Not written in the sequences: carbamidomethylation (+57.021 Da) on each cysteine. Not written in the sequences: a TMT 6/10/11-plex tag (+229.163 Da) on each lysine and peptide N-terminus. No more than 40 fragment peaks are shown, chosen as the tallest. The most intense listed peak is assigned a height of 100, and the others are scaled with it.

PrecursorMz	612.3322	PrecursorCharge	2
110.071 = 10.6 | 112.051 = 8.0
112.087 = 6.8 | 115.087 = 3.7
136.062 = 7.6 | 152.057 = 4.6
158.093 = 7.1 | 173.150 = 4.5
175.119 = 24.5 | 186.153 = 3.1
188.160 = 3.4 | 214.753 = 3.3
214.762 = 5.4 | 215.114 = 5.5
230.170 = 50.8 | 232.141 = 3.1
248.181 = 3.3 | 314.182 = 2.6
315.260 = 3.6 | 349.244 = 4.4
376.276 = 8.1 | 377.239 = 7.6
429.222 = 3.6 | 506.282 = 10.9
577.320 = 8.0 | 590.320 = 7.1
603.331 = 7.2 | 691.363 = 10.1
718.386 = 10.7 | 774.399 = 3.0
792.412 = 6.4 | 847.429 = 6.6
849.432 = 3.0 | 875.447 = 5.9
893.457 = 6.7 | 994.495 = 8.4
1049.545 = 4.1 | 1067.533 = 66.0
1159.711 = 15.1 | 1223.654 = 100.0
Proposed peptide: FEANTTVGR
Confidence: 0.99
Other contenders: n/a
PTMs: only the fixed ones
Calculated monoisotopic mass: 1222.6509 Da
Error: -0.9 ppm
Species: Homo sapiens
Measured neutral mass: 1222.650 Da
Peptide ends: one end was not made by the enzyme
Fragment annotation: 175.12 [y1], 232.14 [y2], 718.39 [y7], 847.43 [y8], 377.24 [b1], 506.28 [b2], 577.32 [b3], 691.36 [b4], 792.41 [b5], 893.46 [b6], 1049.55 [b8], 158.09 [y1-NH3], 215.11 [y2-NH3], 314.18 [y3-NH3], 774.40 [b5-H2O], 875.45 [b6-H2O], 349.24 [a1], 603.33 [p-H2O^2], 1223.65 [p], 112.09 [R-NH3 immonium], 230.17 [intact tag]

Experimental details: Taxonomy: Homo sapiens. Sample details: material: esophageal biopsy; multiplexed: Barrett's esophagus, paired adjacent normal and non-Barrett's control biopsies. enzyme=trypsin. The measurements were made on Q Exactive HF-X. The peak lists were processed by MaxQuant, which moves fragments of known charge to their 1+ m/z.